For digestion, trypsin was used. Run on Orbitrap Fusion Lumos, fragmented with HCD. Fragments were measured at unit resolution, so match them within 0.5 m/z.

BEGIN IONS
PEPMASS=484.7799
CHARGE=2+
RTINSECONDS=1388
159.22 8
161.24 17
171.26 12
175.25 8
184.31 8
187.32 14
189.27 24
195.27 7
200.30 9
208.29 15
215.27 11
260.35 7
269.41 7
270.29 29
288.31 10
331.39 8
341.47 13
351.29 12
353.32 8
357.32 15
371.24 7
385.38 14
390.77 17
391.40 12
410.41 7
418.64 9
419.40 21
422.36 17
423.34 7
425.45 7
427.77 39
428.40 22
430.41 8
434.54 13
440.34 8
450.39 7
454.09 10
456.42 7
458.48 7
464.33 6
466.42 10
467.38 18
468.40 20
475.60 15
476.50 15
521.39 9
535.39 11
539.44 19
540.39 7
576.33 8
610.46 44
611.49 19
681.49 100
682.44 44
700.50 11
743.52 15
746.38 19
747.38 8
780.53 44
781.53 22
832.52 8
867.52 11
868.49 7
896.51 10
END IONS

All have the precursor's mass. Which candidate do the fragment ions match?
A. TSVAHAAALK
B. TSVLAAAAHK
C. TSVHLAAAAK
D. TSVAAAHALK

Answer: D
The b and y ions that match come to 11 for A, 8 for B, 10 for C and 15 for D.

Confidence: 99%
Fragment annotation: 161.24 -> a2; 189.27 -> b2; 270.29 -> b3-H2O or y5^2; 288.31 -> b3; 331.39 -> y3; 341.47 -> y7^2; 390.77 -> y8^2; 430.41 -> b5; 434.54 -> y9^2; 450.39 -> y4-H2O; 468.40 -> y4; 539.44 -> y5; 540.39 -> y5+i; 610.46 -> y6; 611.49 -> y6+i; 681.49 -> y7; 682.44 -> y7+i; 780.53 -> y8; 781.53 -> y8+i; 867.52 -> y9; 868.49 -> y9+i